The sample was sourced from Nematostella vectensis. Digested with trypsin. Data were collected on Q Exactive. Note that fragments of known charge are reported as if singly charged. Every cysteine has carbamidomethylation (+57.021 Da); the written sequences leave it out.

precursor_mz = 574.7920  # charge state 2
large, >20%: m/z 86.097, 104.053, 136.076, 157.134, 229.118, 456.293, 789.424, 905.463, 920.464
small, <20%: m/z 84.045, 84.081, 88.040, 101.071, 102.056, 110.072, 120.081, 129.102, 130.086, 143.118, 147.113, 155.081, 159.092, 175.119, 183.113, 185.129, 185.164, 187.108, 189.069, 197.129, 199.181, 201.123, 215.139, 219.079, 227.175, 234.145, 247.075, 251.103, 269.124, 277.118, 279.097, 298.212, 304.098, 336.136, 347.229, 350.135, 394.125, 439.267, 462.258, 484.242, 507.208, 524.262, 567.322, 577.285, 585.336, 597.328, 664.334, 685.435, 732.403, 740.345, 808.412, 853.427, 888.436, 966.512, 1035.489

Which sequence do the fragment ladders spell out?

The 2+ precursor at m/z 574.7920 corresponds to a neutral mass of 1147.569 Da.

y ladder from the C-terminus, baseline water + proton = 19.018:
y1 175.119: +156.101 = R
y(n) 456.293: +281.174 = an open gap
y(n) 585.336: +129.043 = E
y(n) 732.403: +147.067 = F
y(n) 789.424: +57.021 = G
y(n) 920.464: +131.040 = M
y(n) 1035.489: +115.025 = D
How far from the last y ion to MH+? 113.09 = L/I

Partial sequence: LDMGFE[281.174 Da]R. Leu and Ile weigh the same, so both are written L.

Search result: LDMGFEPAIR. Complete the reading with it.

281.174 Da is PAI, whose residues add up to 281.174.
Total: 1147.570 Da calculated, 1147.569 Da from the precursor.

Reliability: 99%
Annotation: 175.119 (y1) | 456.293 (y4) | 585.336 (y5) | 732.403 (y6) | 789.424 (y7) | 920.464 (y8) | 1035.489 (y9) | 229.118 (b2) | 439.267 (y4-NH3) | 567.322 (y5-H2O) | 201.123 (a2) | 157.134 (AI-CO internal) | 185.129 (AI internal) | 189.069 (MG internal) | 219.079 (DM-CO internal) | 247.075 (DM internal) | 277.118 (FE internal) | 304.098 (DMG internal) | 336.136 (MGF internal) | 84.045 (E-H2O immonium) | 86.097 (L/I immonium) | 88.040 (D immonium) | 102.056 (E immonium) | 104.053 (M immonium) | 120.081 (F immonium)